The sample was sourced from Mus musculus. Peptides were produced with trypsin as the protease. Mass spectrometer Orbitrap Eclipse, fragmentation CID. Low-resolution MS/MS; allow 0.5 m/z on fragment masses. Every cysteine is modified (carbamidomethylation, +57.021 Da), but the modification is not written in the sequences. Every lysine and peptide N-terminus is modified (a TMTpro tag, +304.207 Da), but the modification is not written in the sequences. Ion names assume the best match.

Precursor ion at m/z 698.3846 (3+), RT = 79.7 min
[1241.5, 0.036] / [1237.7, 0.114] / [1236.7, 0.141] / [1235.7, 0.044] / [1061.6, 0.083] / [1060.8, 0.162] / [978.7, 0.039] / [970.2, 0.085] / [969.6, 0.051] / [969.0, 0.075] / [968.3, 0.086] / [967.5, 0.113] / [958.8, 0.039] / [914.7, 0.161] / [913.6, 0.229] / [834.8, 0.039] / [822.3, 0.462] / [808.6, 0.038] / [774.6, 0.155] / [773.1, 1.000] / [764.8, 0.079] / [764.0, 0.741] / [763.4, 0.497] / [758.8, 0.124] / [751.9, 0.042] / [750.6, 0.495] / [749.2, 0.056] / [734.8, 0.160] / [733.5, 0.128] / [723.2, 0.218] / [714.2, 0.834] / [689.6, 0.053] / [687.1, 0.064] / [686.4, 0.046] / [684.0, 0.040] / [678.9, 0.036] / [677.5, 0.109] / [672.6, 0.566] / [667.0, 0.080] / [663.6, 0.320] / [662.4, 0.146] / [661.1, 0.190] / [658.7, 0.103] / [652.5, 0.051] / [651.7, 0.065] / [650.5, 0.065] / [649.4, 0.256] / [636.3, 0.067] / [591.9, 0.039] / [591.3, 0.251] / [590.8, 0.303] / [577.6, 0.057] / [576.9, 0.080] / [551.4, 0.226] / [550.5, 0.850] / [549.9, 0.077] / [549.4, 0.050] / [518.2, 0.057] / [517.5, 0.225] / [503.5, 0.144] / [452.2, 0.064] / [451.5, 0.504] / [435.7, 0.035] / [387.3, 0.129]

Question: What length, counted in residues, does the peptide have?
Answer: 12 residues in total.

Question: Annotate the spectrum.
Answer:
y1 +K: 451.5
y2 +V: 550.5
y3 +V: 649.4
y4 +T: 750.6
y5 +Y: 913.6
y6 +F: 1060.8
y8²⁺ +PY: 661.1
b3 +AME: 636.3
b4²⁺ +H: 387.3
b6²⁺ +PY: 517.5
b7²⁺ +F: 590.8
b8²⁺ +Y: 672.6
b9²⁺ +T: 723.2
b11²⁺ +VV: 822.3
y4-NH3: 733.5
b8-H2O²⁺: 663.6
b9-H2O²⁺: 714.2
b10-H2O²⁺: 763.4
y2 isotope: 551.4
y3 isotope: 650.5
y5 isotope: 914.7
y6 isotope: 1061.6

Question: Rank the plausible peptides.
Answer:
- AMEHPYFYTVVK (prob. 99%)

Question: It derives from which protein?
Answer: Casein kinase II subunit alpha (Csnk2a1, Q60737), residues 318 to 329.

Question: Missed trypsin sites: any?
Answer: Missed sites: 0.